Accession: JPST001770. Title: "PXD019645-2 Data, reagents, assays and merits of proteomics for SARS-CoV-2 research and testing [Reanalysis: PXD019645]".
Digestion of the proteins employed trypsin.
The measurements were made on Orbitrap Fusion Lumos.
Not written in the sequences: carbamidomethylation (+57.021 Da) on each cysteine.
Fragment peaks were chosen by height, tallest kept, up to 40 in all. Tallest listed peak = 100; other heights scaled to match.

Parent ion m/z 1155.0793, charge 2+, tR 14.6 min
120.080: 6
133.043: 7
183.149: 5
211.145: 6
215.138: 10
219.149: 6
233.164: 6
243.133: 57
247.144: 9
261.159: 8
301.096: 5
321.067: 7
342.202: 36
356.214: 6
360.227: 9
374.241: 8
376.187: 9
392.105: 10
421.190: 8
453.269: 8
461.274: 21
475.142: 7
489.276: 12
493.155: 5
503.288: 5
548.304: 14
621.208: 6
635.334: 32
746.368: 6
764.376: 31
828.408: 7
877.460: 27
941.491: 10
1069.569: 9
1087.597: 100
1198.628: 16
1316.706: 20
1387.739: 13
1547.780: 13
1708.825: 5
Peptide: LEVFLCCATQPIIESSSNIK [high]
PTMs: only the fixed ones
Monoisotopic mass: 2308.1443 Da
Precursor error: -0.1 ppm
Matched intensity: 88%
Bond coverage: 12 of 19
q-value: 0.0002
Neutral mass: 2308.144 Da
Annotated peaks: 374.24 [y(3) +NIK], 461.27 [y(4) +S], 548.30 [y(5) +S], 635.33 [y(6) +S], 764.38 [y(7) +E], 877.46 [y(8) +I], 1087.60 [y(10) +PI], 1316.71 [y(12) +TQ], 1387.74 [y(13) +A], 1547.78 [y(14) +C], 243.13 [b(2) +LE], 342.20 [b(3) +V], 746.37 [y(7)-H2O], 1198.63 [y(11)-NH3], 215.14 [a(2)], 183.15 [int(PI-CO)], 211.15 [int(PI)], 219.15 [int(VF-CO)], 233.16 [int(FL-CO)], 247.14 [int(VF)], 261.16 [int(FL)], 321.07 [int(CC)], 360.23 [int(VFL)], 376.19 [int(EVF)], 392.11 [int(CCA)], 421.19 [int(FLC)], 453.27 [int(PIIE)], 493.16 [int(CCAT)], 120.08 [imm F], 133.04 [imm C(cam)]